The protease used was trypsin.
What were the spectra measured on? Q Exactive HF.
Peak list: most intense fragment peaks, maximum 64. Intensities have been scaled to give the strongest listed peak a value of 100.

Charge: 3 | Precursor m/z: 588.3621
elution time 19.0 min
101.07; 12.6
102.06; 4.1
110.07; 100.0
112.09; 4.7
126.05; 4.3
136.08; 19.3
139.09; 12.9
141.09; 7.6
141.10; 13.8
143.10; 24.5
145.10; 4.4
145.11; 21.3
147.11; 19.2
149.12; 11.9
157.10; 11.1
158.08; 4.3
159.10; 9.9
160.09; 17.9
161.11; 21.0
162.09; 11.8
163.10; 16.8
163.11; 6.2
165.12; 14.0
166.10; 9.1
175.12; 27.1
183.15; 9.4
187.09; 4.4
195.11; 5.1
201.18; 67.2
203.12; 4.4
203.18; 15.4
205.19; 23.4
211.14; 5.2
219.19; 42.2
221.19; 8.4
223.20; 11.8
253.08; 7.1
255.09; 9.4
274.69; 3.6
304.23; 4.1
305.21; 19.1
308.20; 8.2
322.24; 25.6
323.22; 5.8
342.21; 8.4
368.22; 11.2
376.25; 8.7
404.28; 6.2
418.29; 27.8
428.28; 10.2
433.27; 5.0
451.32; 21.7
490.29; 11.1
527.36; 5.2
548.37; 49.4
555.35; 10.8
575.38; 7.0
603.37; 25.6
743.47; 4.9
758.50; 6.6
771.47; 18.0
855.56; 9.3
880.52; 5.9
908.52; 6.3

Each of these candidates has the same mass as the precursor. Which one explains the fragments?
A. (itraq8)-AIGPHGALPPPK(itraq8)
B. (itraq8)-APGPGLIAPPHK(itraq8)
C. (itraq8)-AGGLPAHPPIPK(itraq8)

C, namely (itraq8)-AGGLPAHPPIPK(itraq8). b and y ions matched in the spectrum: 8 for A, 2 for B and 12 for C.

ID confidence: 99%
Fragment matches: Imm-H at 110.07; y2 at 548.37; b4 at 603.37; y1 at 451.32; intact tag at 305.21; b6 at 771.47; b3 at 490.29; y5(2+) at 428.28; y5 at 855.56; b1 at 376.25; int(PPI) at 308.20; a4 at 575.38; y4 at 758.50; b7 at 908.52; b2 at 433.27; a6 at 743.47; y2(2+) at 274.69